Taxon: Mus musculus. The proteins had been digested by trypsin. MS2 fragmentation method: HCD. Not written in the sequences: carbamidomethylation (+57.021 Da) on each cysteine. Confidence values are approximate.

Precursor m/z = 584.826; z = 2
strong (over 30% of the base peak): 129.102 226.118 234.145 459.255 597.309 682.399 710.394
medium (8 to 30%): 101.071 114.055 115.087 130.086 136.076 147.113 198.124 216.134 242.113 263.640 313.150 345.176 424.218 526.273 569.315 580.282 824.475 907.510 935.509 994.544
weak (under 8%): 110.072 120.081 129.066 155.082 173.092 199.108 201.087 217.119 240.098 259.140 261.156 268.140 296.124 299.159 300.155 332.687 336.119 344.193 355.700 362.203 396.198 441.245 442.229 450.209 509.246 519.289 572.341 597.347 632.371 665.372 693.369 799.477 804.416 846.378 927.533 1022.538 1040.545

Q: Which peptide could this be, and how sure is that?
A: [Acetyl]-AQQRALPQSK
Estimated probability: 99%
Lower-ranked matches: n/a

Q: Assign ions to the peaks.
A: 710.394 (b6), 682.399 (a6), 129.102 (y1-H2O), 234.145 (y2), 597.309 (b5), 226.118 (int PQ), 459.255 (y4), 147.113 (y1), 526.273 (b4), 907.510 (a8), 130.086 (y1-NH3), 935.509 (b8), 216.134 (y2-H2O), 101.071 (immonium Q), 198.124 (int PQ-CO), 313.150 (int PQS), 994.544 (a9), 569.315 (a5), 580.282 (b5-NH3), 345.176 (y3-NH3), 114.055 (b1), 242.113 (b2), 693.369 (b6-NH3), 441.245 (y4-H2O), 299.159 (b5++), 344.193 (y3-H2O), 1022.538 (b9), 362.203 (y3), 442.229 (y4-NH3), 799.477 (y7), 355.700 (b6++), 572.341 (y5), 217.119 (y2-NH3), 509.246 (b4-NH3), 927.533 (y8)

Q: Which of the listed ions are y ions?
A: y1, y2, y3, y4, y5, y7 and y8.

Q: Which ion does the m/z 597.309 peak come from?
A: The peak at m/z 597.309 is assigned to b5, which represents the first 5 residues (AQQRA), charge 1+.